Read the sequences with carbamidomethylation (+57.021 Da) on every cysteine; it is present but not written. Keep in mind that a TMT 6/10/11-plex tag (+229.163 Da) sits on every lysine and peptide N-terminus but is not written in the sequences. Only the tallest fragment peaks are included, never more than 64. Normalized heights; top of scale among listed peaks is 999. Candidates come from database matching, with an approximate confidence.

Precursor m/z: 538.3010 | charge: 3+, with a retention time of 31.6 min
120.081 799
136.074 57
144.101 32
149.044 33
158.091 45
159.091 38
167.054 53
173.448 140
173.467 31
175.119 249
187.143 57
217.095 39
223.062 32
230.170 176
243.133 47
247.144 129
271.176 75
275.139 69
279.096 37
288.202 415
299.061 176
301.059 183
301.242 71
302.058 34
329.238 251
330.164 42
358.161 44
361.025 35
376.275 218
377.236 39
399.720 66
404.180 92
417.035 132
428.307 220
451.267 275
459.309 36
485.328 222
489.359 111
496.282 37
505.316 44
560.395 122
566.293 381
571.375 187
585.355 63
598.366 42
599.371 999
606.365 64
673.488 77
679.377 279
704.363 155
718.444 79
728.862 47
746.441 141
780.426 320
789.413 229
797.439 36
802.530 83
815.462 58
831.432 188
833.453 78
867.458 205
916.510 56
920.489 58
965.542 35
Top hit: VVGNFSTLDYLR (almost certain)
PTMs: only the fixed ones
Molecular formula: C71[13C]4H118N17[15N]O21
Calculated mass: 1611.8823 Da
Matched intensity: 64%
Bonds covered: 11 of 11
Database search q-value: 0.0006
Fragment matches:
120.081 799 imm(F)
136.074 57 imm(Y)
144.101 32 ?
149.044 33 ?
158.091 45 y1-NH3
159.091 38 ?
167.054 53 ?
173.448 140 ?
173.467 31 ?
175.119 249 y1
187.143 57 ?
217.095 39 ?
223.062 32 ?
230.170 176 cleaved tag
243.133 47 ?
247.144 129 ?
271.176 75 y2-NH3
275.139 69 y4-NH3 2+
279.096 37 int. DY
288.202 415 y2
299.061 176 ?
301.059 183 ?
301.242 71 a1
302.058 34 ?
329.238 251 b1
330.164 42 int. TLD
358.161 44 ?
361.025 35 ?
376.275 218 ?
377.236 39 ?
399.720 66 ?
404.180 92 ?
417.035 132 ?
428.307 220 b2
451.267 275 y3
459.309 36 ?
485.328 222 b3
489.359 111 ?
496.282 37 ?
505.316 44 ?
560.395 122 ?
566.293 381 y4
571.375 187 a4
585.355 63 ?
598.366 42 ?
599.371 999 b4
606.365 64 ?
673.488 77 ?
679.377 279 y5
704.363 155 ?
718.444 79 a5
728.862 47 ?
746.441 141 b5
780.426 320 y6
789.413 229 ?
797.439 36 ?
802.530 83 ?
815.462 58 b6-H2O
831.432 188 ?
833.453 78 ?
867.458 205 y7
916.510 56 b7-H2O
920.489 58 ?
965.542 35 ?

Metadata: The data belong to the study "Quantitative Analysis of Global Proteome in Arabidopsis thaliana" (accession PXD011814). Species of origin: Arabidopsis thaliana. Recorded for this sample: material: seedling. Digestion enzyme: trypsin. Precursors were fragmented using HCD; instrument: Q Exactive.